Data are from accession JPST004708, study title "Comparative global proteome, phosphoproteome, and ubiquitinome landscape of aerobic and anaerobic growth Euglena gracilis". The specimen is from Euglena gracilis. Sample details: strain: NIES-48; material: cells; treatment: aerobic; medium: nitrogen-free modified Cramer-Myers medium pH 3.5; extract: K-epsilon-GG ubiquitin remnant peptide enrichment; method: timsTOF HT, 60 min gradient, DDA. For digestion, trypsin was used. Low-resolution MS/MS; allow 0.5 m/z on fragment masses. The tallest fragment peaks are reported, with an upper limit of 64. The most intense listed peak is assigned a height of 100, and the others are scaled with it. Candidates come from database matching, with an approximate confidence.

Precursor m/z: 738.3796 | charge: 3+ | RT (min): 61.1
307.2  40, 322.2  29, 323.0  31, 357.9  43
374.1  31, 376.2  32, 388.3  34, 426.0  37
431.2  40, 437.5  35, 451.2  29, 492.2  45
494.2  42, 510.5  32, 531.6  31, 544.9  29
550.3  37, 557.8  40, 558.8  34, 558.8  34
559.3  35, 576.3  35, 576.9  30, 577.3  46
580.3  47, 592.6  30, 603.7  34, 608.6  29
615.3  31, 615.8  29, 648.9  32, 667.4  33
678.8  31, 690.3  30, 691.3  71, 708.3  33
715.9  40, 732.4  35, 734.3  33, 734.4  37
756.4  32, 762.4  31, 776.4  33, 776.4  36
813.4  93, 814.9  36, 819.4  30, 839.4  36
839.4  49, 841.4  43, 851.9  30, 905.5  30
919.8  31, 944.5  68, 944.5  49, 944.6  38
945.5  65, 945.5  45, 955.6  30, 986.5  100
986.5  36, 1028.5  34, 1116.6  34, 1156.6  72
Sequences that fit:
1. NGRLAMLGMLGLFMQGFATGK [very strong]
Mods: none
Monoisotopic mass: 2212.1319 Da
Precursor mass error: -6.7 ppm
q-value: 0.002
Explained peaks: [(322.2, "b6^2"), (376.2, "y4"), (550.3, "y10^2"), (557.8, "b11^2"), (580.3, "y6"), (708.3, "y7"), (732.4, "p-H2O^3"), (756.4, "b7"), (813.4, "b8"), (839.4, "y8"), (851.9, "y16^2"), (919.8, "b17^2"), (944.5, "b9"), (986.5, "y9"), (1156.6, "y11")]